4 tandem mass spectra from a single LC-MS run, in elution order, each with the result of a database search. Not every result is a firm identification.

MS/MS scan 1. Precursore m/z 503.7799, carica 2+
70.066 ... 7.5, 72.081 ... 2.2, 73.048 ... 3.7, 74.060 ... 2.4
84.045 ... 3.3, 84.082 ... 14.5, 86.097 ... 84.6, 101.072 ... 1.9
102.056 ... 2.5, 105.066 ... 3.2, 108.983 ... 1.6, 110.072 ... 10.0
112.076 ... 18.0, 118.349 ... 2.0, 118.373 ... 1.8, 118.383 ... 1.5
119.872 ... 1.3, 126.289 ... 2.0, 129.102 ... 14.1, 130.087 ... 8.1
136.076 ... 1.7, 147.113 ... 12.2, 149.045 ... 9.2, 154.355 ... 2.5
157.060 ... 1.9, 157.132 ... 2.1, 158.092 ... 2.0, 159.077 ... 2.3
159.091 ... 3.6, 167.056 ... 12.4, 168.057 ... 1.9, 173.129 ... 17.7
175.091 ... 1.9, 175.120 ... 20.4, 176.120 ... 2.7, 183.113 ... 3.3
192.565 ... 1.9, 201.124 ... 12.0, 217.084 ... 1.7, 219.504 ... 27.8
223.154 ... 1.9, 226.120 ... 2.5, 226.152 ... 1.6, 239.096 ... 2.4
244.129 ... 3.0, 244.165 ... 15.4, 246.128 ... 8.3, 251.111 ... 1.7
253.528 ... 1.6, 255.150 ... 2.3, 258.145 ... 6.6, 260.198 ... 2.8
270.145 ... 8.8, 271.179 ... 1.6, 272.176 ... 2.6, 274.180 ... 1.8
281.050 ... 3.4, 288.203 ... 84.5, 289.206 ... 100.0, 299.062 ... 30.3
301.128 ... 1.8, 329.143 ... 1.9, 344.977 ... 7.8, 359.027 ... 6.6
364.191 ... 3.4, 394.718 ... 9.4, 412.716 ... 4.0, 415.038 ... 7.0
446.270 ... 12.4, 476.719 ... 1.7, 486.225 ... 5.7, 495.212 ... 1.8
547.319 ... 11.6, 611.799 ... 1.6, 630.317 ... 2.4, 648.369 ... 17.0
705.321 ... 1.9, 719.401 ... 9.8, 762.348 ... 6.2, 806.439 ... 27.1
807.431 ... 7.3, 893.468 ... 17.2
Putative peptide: LSSATGGSKAK, strong
Matched intensity: 35%
Precursor neutral mass: 1005.545 Da
Order taken from the database: G6-A10
Explained peaks:
m/z 74.060: Imm-T
m/z 84.082: Imm-K-17
m/z 86.097: Imm-L/I
m/z 129.102: y1-18
m/z 130.087: y1-17
m/z 147.113: y1
m/z 173.129: a2
m/z 183.113: b2-18
m/z 201.124: b2
m/z 270.145: b3-18
m/z 394.718: y9-18^2
m/z 547.319: y6
m/z 648.369: y7
m/z 719.401: y8
m/z 806.439: y9
m/z 893.468: y10

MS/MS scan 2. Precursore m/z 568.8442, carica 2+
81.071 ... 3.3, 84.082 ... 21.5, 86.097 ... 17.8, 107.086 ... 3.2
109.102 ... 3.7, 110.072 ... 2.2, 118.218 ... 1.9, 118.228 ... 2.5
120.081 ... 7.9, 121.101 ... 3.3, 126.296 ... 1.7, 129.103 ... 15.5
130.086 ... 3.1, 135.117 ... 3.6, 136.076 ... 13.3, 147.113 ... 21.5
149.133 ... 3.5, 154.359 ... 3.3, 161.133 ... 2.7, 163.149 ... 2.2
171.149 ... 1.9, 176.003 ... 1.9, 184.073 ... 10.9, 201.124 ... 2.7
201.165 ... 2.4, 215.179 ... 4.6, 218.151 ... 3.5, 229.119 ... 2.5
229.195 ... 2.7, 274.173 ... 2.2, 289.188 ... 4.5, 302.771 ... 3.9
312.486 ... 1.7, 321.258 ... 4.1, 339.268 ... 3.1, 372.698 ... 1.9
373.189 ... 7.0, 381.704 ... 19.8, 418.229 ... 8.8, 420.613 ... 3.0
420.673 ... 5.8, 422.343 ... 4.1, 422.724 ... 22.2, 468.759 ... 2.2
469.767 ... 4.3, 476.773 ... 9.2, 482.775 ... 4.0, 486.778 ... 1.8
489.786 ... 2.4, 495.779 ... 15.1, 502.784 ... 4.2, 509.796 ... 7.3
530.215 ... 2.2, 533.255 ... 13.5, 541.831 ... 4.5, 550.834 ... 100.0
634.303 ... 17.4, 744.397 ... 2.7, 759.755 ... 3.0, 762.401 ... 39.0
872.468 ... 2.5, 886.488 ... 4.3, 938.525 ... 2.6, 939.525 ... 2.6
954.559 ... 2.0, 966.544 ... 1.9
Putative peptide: none found
Precursor neutral mass: 1135.674 Da

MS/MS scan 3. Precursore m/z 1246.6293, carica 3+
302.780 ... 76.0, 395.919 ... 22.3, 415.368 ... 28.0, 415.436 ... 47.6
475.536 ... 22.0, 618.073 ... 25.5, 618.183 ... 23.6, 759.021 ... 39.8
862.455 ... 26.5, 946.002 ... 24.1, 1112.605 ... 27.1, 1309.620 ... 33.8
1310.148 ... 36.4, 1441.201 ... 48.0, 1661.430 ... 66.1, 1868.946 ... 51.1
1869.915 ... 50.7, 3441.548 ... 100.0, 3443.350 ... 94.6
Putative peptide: unassigned
Precursor neutral mass: 3736.866 Da

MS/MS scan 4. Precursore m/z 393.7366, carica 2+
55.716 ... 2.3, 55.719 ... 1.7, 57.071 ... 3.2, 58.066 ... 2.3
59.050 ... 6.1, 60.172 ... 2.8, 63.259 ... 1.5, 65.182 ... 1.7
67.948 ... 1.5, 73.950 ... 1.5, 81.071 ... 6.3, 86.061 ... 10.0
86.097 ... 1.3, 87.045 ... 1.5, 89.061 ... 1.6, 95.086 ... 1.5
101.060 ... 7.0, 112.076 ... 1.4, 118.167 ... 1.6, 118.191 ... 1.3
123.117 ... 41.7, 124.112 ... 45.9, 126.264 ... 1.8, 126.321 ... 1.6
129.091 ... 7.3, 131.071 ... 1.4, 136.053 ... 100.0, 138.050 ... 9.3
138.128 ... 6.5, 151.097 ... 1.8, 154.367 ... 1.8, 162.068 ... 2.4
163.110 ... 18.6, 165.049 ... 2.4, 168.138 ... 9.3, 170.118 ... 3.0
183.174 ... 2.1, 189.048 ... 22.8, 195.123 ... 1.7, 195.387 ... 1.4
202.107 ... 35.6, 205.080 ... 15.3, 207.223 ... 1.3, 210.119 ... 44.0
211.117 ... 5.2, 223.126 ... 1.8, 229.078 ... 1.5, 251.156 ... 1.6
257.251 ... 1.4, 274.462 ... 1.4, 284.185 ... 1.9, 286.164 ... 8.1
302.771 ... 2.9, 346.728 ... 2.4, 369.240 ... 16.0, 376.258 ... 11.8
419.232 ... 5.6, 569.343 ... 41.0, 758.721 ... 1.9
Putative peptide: unassigned
Precursor neutral mass: 785.459 Da

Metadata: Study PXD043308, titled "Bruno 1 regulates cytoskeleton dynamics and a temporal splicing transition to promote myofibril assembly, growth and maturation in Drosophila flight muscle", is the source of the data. Sample organism: Drosophila melanogaster. Experimental condition: material: flight muscle. Protease for the digest: trypsin. Fragment spectra were generated by HCD and measured on Q Exactive HF.